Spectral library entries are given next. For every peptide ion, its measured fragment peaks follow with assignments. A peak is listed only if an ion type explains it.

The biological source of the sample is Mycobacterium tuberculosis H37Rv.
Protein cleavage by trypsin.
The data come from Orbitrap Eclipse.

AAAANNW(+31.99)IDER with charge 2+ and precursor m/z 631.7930
115.0868/26 a(2),
143.0814/36 b(2),
175.1190/52 y(1),
214.1194/42 b(3),
304.1627/100 y(2),
419.1871/21 y(3),
532.2732/27 y(4),
732.3337/51 y(5)-H2O,
733.3268/18 y(5)-NH3,
750.3507/20 y(5),
864.3900/18 y(6),
978.4306/30 y(7)
How sure: 0.90

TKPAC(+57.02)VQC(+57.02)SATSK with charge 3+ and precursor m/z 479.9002
129.1019/100 y(1)-H2O,
147.1130/28 y(1),
230.1504/19 b(2),
234.1452/31 y(2),
329.1290/56 internal-PAC(+57.02),
335.1921/22 y(3),
406.2307/30 y(4),
493.2657/52 y(5),
558.2733/30 b(5),
653.2966/79 y(6),
764.3254/31 y(7)-NH3,
781.3504/56 y(7)
How sure: 0.99

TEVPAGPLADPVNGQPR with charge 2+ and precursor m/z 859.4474
203.1022/10 a(2),
226.1187/14 internal-QP,
231.0975/35 b(2),
272.1714/6 y(2),
397.2085/6 internal-EVPA,
436.2571/10 internal-PAGPL,
457.2552/21 y(4),
507.2944/12 internal-PAGPLA,
555.2762/6 b(6),
571.2972/6 y(5),
582.3138/11 y(11)²⁺,
610.8241/11 y(12)²⁺,
694.8700/63 y(14)²⁺,
744.4056/10 y(15)²⁺,
767.4168/100 y(7),
882.4438/33 y(8),
953.4785/23 y(9),
1066.5562/6 y(10),
1163.6146/30 y(11),
1220.6368/24 y(12),
1291.6824/10 y(13),
1388.7263/23 y(14)
How sure: 0.99

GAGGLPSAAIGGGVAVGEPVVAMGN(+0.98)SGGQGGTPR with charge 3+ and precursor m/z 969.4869
169.1334/36 internal-PV-CO,
197.1284/38 internal-PV,
272.1717/22 y(2),
296.1973/27 internal-PVV,
327.1671/8 internal-PSAA,
328.1986/25 a(5),
356.1939/12 b(5),
367.2339/16 internal-PVVA,
440.2507/12 internal-PSAAI,
487.2649/14 y(5),
611.3144/10 b(8),
672.3456/14 y(7),
682.3538/10 b(9),
729.3655/36 y(8),
795.4392/19 b(10),
816.3962/49 y(9),
852.4555/9 b(11),
931.4262/37 y(10),
966.5097/10 b(13),
988.4438/100 y(11),
1065.5699/12 b(14),
1119.4906/55 y(12),
1136.6050/28 b(15),
1190.5214/67 y(13),
1235.6741/15 b(16),
1289.5800/19 y(14),
1421.7386/20 b(18),
1485.7142/15 y(16)
How sure: 0.99